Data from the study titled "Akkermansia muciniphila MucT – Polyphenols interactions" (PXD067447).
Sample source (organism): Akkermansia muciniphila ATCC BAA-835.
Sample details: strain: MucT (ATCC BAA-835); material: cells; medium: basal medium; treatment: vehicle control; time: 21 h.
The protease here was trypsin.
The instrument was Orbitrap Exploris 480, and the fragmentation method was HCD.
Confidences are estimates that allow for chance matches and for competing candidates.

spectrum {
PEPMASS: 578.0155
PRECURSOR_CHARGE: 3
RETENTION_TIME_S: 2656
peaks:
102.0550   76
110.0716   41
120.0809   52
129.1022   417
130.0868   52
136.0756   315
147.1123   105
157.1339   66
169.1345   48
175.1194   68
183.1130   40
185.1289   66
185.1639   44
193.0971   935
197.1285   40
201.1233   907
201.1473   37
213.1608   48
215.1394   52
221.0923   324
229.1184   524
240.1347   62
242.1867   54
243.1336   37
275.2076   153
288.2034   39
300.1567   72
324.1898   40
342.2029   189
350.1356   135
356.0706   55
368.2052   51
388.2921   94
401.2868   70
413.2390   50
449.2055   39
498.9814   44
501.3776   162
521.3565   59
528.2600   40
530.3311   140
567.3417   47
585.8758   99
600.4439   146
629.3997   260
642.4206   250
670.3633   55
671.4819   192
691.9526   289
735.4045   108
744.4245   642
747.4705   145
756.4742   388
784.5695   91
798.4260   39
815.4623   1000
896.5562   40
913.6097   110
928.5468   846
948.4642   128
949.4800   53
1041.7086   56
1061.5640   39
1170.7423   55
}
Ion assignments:
imm. E: 102.0550
y1-H2O: 129.1022
y1-NH3: 130.0868
imm. Y: 136.0756
y1: 147.1123
a2: 193.0971
b2: 221.0923
y2: 275.2076
b3: 350.1356
y3: 388.2921
b4: 449.2055
y4: 501.3776
y9++: 521.3565
y10++: 585.8758
y5: 600.4439
y11++: 642.4206
y6: 671.4819
y12++: 691.9526
y13-H2O++: 747.4705
y13++: 756.4742
y7: 784.5695
y8: 913.6097
b8: 948.4642
y9: 1041.7086
b9: 1061.5640
y10: 1170.7423
Possible peptides:
1) GYEVLEKELAVLLKK - 0.99
PTMs: none
Intensity explained: 44%
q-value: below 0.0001
Source protein: Lipolytic protein G-D-S-L family (Amuc_1546, B2ULI0)
Residues: 233-247
Residues the ladder does not order: G1-Y2
Probably co-isolated: DILADVELLR [z=2] - y1 175.1194, b2 229.1184, y2 288.2034, b3 342.2029, y3 401.2868, b4 413.2390, y4 530.3311, y5 629.3997, y6 744.4245, y7 815.4623, y8 928.5468